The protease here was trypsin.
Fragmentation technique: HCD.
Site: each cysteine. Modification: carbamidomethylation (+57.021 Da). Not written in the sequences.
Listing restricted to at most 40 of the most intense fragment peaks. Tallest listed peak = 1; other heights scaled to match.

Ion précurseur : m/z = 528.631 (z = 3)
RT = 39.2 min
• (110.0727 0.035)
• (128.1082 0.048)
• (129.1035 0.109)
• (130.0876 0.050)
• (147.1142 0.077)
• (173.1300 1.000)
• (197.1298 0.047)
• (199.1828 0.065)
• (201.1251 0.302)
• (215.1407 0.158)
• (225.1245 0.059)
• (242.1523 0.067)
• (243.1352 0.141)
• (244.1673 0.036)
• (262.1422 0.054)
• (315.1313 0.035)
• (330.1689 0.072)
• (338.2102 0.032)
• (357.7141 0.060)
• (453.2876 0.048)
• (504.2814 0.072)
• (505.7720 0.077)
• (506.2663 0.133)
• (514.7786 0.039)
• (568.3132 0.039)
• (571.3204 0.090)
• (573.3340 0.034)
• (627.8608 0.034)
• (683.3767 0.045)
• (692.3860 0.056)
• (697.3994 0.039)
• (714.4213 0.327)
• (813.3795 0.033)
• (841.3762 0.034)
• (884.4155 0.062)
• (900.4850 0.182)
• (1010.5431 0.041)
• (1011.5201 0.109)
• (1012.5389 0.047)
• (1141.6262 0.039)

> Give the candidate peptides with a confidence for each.
SLELIQGEPLNKDK
Certainty: very strong

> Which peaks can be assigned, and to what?
y1+ = 147.1142; y2+ = 262.1422; y4+ = 504.2814; y6+ = 714.4213; y6++ = 357.7141; y8+ = 900.4850; y9++ = 514.7786; y10+ = 1141.6262; y10++ = 571.3204; y11++ = 627.8608; y12++ = 692.3860; b2+ = 201.1251; b3+ = 330.1689; y1-H2O+ = 129.1035; y1-NH3+ = 130.0876; y6-NH3+ = 697.3994; y9-H2O+ = 1010.5431; y9-NH3+ = 1011.5201; y9-H2O++ = 505.7720; y9-NH3++ = 506.2663; y12-H2O++ = 683.3767; a2+ = 173.1300; int LE-CO = 215.1407; int LE-H2O = 225.1245; int IQ = 242.1523; int LE = 243.1352; int QGE = 315.1313; int PLNK = 453.2876; int PLNKD = 568.3132

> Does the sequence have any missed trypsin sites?
1, after K12.

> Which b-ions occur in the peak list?
b2 and b3.

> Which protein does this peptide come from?
Ankyrin repeat and KH domain-containing protein 1 (ANKHD1, Q8IWZ3), residues 803 to 816.

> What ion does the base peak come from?
m/z: 173.1300 | Ion: a2+ | Description: the first 2 residues (SL), charge 1+, minus CO